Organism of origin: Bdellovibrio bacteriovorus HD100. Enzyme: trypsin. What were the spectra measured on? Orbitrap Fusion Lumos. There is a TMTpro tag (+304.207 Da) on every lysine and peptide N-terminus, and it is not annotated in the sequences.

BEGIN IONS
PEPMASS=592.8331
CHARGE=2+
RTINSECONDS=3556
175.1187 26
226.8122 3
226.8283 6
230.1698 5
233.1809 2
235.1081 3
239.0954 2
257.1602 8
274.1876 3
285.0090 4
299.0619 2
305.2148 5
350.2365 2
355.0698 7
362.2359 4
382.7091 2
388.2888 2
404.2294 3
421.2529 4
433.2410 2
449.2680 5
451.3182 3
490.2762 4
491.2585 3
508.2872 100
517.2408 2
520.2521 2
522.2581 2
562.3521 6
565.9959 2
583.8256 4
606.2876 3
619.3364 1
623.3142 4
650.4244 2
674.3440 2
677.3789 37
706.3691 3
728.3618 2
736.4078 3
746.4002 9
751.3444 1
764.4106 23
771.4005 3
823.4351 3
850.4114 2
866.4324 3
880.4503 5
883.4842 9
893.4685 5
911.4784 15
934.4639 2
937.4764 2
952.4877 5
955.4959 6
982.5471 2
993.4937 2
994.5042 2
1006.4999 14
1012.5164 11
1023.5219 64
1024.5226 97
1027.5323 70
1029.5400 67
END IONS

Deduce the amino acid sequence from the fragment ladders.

Since the precursor at m/z 592.8331 has charge 2+, its neutral mass is 1183.652 Da.

For the y series, read from the C-terminus and start from water plus a proton (19.018):
y1 175.1187: +156.1009 = R
y2 274.1876: +99.0689 = V
y3 421.2529: +147.0653 = F
y4 508.2872: +87.0343 = S
y5 623.3142: +115.0270 = D
y7 823.4351: +200.1209 = a mass that would fit L/I + S, or T + V
Going from the last y ion to the whole peptide (MH+): 361.22 = G with the terminal +304.21

The b series goes from the N-terminus, and its starting value is a proton (1.007):
b1 362.2359: +361.2286 = G with the terminal +304.21
b2 449.2680: +87.0321 = S
b3 562.3521: +113.0841 = L/I
b4 677.3789: +115.0268 = D
b5 764.4106: +87.0317 = S
b6 911.4784: +147.0678 = F
Remainder from the last b ion to MH+ minus water: 255.17 = a mass that would fit R + V

With a calculated mass of 1183.652 Da, GSLDSFVR is the matched peptide. Caveat: nothing in these steps tells L from I.

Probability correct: 99%
Assignments: 175.12: y1, 257.16: y2-NH3, 274.19: y2, 305.21: cleaved tag, 362.24: b1, 404.23: y3-NH3, 421.25: y3, 449.27: b2, 490.28: y4-H2O, 491.26: y4-NH3, 508.29: y4, 562.35: b3, 583.83: prec-H2O^2, 606.29: y5-NH3, 623.31: y5, 677.38: b4, 746.40: b5-H2O, 764.41: b5, 823.44: y7, 883.48: a6, 893.47: b6-H2O, 911.48: b6